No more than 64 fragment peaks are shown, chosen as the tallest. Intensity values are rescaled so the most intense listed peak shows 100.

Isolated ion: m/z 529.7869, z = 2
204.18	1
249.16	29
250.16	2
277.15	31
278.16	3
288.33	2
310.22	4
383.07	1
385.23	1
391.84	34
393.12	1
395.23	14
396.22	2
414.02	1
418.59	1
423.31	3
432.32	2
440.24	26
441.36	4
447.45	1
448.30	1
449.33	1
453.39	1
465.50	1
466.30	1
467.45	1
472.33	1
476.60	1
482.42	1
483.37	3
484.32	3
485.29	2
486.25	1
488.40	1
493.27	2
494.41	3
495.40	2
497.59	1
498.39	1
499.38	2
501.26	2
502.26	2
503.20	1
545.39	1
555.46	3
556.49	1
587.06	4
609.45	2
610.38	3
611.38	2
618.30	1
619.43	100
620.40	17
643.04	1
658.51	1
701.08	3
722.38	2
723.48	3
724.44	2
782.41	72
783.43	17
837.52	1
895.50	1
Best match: YLYPVTFR
Certainty: probable
Competing matches: none
PTMs: none; Formula: C53H75N11O12; Calculated monoisotopic mass: 1057.5597 Da; Mass error: -0.4 ppm; Explained intensity: 77%; Bond coverage: 3 of 7; Taxon: Trypanosoma cruzi; Order taken from the database: Y1-L2, P4-V5, T6-R8
Identified fragments:
- y5, 619.43
- y6, 782.41
- y6++, 391.84
- b2, 277.15
- a2, 249.16
- b3, 440.24
- y6 13C, 783.43
- y5 13C, 620.40
- y5++, 310.22
- b3 13C, 441.36
- y3, 423.31

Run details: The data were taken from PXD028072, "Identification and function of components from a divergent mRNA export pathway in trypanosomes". Sample: Trypanosoma cruzi Dm28c. Conditions of this sample: strain: Dm28c; genotype: wild type. Enzymatic digestion was performed using trypsin. The data come from LTQ Orbitrap XL ETD. Fragment tolerance: 0.5 m/z.